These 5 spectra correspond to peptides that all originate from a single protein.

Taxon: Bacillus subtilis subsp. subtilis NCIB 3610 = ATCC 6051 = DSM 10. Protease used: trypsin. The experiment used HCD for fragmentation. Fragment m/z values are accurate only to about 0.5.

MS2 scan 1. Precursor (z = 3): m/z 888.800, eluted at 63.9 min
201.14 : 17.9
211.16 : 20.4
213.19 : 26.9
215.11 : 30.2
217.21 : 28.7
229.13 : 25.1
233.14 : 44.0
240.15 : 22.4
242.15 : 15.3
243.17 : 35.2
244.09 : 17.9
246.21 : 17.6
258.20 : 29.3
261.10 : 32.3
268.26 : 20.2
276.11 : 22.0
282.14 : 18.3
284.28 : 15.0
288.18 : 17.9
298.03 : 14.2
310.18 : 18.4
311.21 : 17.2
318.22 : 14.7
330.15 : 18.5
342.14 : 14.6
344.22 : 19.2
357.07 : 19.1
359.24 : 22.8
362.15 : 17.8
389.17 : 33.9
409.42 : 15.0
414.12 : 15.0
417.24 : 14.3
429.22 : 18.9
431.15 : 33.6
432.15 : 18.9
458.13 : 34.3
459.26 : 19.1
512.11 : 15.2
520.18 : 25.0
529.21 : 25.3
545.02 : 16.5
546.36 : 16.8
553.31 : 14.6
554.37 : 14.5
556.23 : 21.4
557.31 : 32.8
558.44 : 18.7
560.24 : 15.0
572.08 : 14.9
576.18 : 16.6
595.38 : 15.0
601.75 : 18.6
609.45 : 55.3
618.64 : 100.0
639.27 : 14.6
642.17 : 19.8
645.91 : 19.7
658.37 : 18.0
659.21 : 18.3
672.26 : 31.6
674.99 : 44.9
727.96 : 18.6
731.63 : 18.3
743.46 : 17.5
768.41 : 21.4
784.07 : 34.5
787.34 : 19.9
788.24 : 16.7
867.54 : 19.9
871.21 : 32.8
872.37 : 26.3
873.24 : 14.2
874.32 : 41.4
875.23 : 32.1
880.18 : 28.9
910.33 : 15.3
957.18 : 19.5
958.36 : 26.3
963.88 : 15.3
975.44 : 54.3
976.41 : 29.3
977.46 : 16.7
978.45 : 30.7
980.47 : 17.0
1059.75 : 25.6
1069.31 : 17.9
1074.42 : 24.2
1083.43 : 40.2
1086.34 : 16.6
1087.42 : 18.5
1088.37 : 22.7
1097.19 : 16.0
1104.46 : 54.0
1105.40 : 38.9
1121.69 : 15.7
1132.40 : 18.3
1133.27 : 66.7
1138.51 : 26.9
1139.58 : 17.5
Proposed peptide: ASEQLLEEGFIVLPYTSDDVVLAR - high, 99%
Interpreted peaks: 246.21 = y2, 342.14 = y3-NH3, 359.24 = y3, 458.13 = y4, 512.11 = b5-NH3, 529.21 = b5, 557.31 = y5, 642.17 = b6, 672.26 = y6, 674.99 = y12++, 787.34 = y7, 874.32 = y8, 958.36 = y9-NH3, 975.44 = y9, 976.41 = y9 isotope, 1087.42 = b10-NH3, 1104.46 = b10, 1105.40 = b10 isotope, 1138.51 = y10, 1139.58 = y10 isotope

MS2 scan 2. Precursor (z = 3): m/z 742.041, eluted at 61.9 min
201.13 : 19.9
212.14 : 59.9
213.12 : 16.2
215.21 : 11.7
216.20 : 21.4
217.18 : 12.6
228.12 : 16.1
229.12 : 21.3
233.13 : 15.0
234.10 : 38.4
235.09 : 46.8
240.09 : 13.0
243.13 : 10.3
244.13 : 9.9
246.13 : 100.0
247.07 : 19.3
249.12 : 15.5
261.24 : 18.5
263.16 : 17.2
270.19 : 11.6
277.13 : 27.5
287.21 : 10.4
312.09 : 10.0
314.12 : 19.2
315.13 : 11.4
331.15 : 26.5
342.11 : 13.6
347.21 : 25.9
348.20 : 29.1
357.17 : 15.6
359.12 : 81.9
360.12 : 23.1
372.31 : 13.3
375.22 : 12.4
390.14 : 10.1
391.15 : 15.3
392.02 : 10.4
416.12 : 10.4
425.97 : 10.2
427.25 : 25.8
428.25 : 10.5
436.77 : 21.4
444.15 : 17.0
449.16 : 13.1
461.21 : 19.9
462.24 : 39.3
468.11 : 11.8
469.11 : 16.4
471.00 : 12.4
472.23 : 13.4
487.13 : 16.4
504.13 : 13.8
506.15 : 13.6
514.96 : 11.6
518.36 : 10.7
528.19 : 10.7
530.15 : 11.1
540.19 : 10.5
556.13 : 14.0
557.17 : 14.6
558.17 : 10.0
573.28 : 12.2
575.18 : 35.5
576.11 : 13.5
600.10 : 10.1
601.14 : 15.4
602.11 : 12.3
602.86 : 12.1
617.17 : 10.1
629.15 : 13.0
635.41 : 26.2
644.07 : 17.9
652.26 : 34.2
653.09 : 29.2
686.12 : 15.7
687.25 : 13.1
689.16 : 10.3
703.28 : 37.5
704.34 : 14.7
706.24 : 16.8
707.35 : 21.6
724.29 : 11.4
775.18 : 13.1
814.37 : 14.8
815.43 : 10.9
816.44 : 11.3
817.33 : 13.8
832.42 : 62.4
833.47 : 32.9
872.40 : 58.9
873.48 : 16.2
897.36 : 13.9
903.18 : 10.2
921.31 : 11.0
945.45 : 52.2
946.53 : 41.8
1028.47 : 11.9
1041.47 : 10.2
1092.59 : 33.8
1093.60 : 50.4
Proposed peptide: MNIFEASQPNFLEQLDLSK - high, 99%
Interpreted peaks: 234.10 = y2, 246.13 = b2, 331.15 = a3, 342.11 = b3-NH3, 347.21 = y3, 359.12 = b3, 360.12 = b3 isotope, 462.24 = y4, 506.15 = b4, 575.18 = y5, 576.11 = y5 isotope, 652.26 = y11++, 703.28 = y6, 704.34 = y6 isotope, 706.24 = b6, 814.37 = y7-H2O, 832.42 = y7, 833.47 = y7 isotope, 921.31 = b8, 945.45 = y8, 1092.59 = y9

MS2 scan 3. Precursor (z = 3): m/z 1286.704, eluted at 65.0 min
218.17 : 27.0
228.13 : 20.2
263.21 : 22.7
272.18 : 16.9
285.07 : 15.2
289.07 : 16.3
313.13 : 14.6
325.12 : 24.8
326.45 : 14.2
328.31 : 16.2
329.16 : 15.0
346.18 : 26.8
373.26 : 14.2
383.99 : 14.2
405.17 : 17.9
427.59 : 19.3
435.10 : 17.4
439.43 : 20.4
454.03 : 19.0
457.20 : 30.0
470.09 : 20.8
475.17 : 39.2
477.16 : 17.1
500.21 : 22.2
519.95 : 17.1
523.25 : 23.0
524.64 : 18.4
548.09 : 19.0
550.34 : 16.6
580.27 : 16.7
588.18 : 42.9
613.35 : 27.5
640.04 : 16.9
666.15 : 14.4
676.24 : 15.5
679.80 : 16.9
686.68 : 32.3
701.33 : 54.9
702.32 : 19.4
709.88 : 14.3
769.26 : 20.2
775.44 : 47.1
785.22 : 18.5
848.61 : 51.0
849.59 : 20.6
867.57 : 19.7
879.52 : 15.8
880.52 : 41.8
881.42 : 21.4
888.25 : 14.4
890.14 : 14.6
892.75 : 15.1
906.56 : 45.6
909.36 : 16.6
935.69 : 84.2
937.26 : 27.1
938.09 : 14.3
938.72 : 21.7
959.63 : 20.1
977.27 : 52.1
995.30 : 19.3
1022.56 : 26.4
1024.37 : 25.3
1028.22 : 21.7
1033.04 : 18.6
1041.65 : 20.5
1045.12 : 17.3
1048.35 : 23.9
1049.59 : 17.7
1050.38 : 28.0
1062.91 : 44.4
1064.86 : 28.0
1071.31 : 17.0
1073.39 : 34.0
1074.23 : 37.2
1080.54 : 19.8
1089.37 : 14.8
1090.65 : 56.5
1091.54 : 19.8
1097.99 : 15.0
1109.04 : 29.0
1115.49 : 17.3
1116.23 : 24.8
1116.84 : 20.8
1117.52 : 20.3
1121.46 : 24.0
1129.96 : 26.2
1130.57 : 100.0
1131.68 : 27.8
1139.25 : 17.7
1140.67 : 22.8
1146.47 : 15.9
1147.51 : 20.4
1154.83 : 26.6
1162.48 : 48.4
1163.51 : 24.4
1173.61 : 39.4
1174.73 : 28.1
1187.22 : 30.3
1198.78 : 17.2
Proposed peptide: KLEELGVHAIM(ox)PGASPIGSGQGILNPLNLSFIIEQAK - high, 99%
Interpreted peaks: 218.17 = y2, 346.18 = y3, 475.17 = y4, 500.21 = b4, 588.18 = y5, 613.35 = b5, 701.33 = y6, 702.32 = y6 isotope, 769.26 = b7, 775.44 = b15++, 848.61 = y7, 849.59 = y7 isotope, 880.52 = b17++, 906.56 = b8, 935.69 = y8, 1045.12 = b21++, 1050.38 = y20++, 1073.39 = b22++, 1090.65 = b10, 1091.54 = b10 isotope, 1130.57 = b23++, 1162.48 = y10, 1163.51 = y10 isotope, 1198.78 = y23++

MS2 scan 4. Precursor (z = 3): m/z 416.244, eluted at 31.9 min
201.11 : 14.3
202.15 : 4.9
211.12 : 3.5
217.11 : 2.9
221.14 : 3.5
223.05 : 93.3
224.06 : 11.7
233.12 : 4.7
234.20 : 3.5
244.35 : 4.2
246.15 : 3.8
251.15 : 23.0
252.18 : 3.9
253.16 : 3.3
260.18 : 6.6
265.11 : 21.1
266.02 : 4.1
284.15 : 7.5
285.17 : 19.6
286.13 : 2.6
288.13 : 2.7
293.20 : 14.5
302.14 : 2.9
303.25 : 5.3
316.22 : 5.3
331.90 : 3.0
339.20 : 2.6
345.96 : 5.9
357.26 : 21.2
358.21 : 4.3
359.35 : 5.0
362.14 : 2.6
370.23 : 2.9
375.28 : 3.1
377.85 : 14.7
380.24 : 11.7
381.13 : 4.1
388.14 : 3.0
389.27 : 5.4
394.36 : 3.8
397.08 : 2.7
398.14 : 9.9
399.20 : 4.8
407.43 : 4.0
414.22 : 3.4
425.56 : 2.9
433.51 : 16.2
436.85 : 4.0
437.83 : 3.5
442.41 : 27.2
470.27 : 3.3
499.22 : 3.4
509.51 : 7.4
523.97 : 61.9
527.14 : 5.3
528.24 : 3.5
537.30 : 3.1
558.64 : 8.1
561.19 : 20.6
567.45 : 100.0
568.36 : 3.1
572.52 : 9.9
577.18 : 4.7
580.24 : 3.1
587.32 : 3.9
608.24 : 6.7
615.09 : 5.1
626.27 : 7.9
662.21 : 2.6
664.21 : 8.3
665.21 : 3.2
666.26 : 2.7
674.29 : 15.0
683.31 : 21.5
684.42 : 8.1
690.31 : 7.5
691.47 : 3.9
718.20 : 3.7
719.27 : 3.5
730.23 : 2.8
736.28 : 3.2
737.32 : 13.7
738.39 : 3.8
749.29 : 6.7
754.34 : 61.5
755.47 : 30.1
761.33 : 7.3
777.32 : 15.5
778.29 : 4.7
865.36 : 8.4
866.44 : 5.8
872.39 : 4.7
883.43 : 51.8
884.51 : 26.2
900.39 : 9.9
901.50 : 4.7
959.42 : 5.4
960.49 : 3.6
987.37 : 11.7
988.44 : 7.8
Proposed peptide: LSYEAGRIPLK - high, 99%
Interpreted peaks: 201.11 = b2, 260.18 = y2, 357.26 = y3, 358.21 = y3 isotope, 377.85 = y7++, 380.24 = b7-H2O++, 442.41 = y8++, 470.27 = y4, 523.97 = y9++, 567.45 = y10++, 626.27 = y5, 683.31 = y6, 684.42 = y6 isotope, 754.34 = y7, 755.47 = y7 isotope, 777.32 = b7, 778.29 = b7 isotope, 883.43 = y8, 884.51 = y8 isotope, 987.37 = b9, 988.44 = b9 isotope

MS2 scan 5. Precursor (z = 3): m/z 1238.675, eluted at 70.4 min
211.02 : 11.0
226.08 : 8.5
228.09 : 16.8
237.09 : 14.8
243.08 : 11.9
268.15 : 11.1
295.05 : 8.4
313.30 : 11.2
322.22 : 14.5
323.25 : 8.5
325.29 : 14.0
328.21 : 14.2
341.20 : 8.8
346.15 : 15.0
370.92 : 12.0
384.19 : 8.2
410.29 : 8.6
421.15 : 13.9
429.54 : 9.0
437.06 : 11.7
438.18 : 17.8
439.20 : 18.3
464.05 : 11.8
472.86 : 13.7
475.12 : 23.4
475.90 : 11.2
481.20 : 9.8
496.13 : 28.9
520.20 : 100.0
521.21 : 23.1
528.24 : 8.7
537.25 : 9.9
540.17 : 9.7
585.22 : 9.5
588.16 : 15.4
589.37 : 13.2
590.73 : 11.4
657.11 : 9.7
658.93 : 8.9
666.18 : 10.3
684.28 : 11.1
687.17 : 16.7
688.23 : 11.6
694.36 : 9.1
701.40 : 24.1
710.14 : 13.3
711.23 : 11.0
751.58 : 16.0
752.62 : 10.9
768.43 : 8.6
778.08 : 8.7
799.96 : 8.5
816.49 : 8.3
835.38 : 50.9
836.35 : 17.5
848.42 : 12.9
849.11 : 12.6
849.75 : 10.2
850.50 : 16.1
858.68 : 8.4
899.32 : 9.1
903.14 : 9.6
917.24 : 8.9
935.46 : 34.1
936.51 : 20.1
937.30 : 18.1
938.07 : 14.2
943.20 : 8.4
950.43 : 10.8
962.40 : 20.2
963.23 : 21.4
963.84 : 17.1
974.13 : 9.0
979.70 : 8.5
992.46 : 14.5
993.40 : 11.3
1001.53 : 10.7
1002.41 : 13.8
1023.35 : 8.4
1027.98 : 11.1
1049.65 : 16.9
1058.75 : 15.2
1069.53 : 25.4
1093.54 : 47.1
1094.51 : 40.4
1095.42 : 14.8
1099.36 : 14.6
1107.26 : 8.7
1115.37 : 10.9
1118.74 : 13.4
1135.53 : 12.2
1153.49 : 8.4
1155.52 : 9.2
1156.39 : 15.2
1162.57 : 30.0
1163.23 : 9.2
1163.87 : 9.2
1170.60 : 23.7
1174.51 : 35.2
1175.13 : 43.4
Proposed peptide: LEELGVHAIMPGASPIGSGQGILNPLNLSFIIEQAK - high, 98%
Interpreted peaks: 243.08 = b2, 346.15 = y3, 475.12 = y4, 684.28 = y6-NH3, 701.40 = y6, 848.42 = y7, 935.46 = y8, 936.51 = y8 isotope, 962.40 = b9, 1001.53 = b21++, 1093.54 = b10, 1094.51 = b10 isotope, 1162.57 = y10

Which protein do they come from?
Thiazole synthase (thiG, O31618).

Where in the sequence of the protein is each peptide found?
MNIFEASQPNFLEQLDLSK (47-65), ASEQLLEEGFIVLPYTSDDVVLAR (118-141), KLEELGVHAIMPGASPIGSGQGILNPLNLSFIIEQAK (142-178), LEELGVHAIMPGASPIGSGQGILNPLNLSFIIEQAK (143-178), LSYEAGRIPLK (232-242).

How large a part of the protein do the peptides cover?
Of the 256 residues in the protein, the peptides cover 91, or 36%.